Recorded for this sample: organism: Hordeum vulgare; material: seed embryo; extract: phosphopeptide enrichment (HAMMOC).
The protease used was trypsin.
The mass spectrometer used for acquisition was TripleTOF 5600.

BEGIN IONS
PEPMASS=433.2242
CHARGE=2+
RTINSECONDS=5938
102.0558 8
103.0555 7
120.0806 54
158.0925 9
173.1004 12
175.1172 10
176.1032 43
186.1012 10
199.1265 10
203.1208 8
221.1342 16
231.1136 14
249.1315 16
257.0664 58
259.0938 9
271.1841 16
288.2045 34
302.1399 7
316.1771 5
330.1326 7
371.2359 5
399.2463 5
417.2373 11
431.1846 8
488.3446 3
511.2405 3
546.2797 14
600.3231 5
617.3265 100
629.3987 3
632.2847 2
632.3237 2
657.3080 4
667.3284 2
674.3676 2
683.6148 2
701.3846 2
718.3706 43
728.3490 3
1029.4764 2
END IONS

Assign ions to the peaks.
175.1172 -> y1, 288.2045 -> y2, 417.2373 -> y3, 546.2797 -> y4, 617.3265 -> y5, 718.3706 -> y6, 158.0925 -> y1-NH3, 231.1136 -> b2-H2O, 431.1846 -> b4-H2O, 102.0558 -> immonium E, 120.0806 -> immonium F

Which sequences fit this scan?
FTAEELR (confidence 99%)